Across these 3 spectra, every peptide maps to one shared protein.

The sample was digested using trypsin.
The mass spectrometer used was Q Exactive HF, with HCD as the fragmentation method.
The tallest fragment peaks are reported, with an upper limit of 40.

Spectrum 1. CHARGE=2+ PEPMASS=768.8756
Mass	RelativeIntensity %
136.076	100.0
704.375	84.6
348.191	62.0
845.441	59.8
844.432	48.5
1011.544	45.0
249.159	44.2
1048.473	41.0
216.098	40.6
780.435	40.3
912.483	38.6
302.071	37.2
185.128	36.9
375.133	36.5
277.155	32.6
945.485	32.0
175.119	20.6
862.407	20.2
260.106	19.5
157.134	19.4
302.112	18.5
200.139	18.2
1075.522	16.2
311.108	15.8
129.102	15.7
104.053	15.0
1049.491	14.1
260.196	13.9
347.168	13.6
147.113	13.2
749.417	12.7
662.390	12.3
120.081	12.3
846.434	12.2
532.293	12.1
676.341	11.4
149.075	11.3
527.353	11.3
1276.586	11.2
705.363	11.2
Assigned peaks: 104.053 = immonium M; 120.081 = immonium F; 129.102 = y1-18; 136.076 = immonium Y; 147.113 = y1; 216.098 = b2; 260.196 = y2; 662.390 = y6; 749.417 = y7; 912.483 = y8; 1011.544 = y9
Suggested sequence: SQYM[Oxidation]VYSGPFTIK
Assignment confidence: very strong, 99%
Another precursor seems to contribute: AIYLETPTNPLM[Oxidation]R (2+), giving 175.119 = y1; 185.128 = b2; 348.191 = b3; 532.293 = y4; 844.432 = y7; 945.485 = y8

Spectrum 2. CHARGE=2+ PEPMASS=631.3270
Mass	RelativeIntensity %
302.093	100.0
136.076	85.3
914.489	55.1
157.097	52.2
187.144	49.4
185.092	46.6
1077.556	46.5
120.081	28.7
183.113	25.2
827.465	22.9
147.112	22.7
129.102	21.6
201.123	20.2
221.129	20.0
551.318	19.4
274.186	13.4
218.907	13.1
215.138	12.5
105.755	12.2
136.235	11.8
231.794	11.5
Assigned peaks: 120.081 = immonium F; 129.102 = y1-18; 136.076 = immonium Y; 147.112 = y1; 157.097 = a2; 185.092 = b2; 551.318 = y5; 827.465 = y7; 914.489 = y8; 1077.556 = y9
Suggested sequence: SPYSYLFSGIK
Assignment confidence: very strong, 99%

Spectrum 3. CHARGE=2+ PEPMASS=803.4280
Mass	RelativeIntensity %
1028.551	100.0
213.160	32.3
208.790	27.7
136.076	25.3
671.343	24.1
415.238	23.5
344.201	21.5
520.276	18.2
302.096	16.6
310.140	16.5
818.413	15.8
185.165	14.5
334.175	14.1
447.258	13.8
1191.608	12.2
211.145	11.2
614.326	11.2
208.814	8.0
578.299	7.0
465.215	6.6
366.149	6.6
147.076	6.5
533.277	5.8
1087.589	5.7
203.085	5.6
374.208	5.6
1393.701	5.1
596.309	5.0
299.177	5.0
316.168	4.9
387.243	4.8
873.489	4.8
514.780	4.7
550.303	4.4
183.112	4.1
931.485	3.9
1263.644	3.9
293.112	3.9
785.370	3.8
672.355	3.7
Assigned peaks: 136.076 = immonium Y; 185.165 = a2; 203.085 = MA internal; 211.145 = PL internal; 213.160 = b2; 316.168 = LMA internal; 344.201 = b3; 366.149 = MAY internal; 374.208 = YPL internal; 387.243 = a4; 415.238 = b4; 514.780 = y9^2; 550.303 = a5; 578.299 = b5; 596.309 = y10^2; 614.326 = y5; 671.343 = y6; 818.413 = y7; 931.485 = y8; 1028.551 = y9; 1191.608 = y10; 1393.701 = y12
Suggested sequence: VLMAYPLFGPQNQK
Assignment confidence: very strong, 99%

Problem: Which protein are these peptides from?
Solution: Peptide ABC transporter substrate-binding protein (BSQ49_02080, A0A3S6QMC4, Liquorilactobacillus hordei).

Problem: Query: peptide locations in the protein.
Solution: SPYSYLFSGIK (123-133), VLMAYPLFGPQNQK (171-184), SQYMVYSGPFTIK (197-209).

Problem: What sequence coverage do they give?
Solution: The peptides include 38 of the 543 residues of the protein (7%).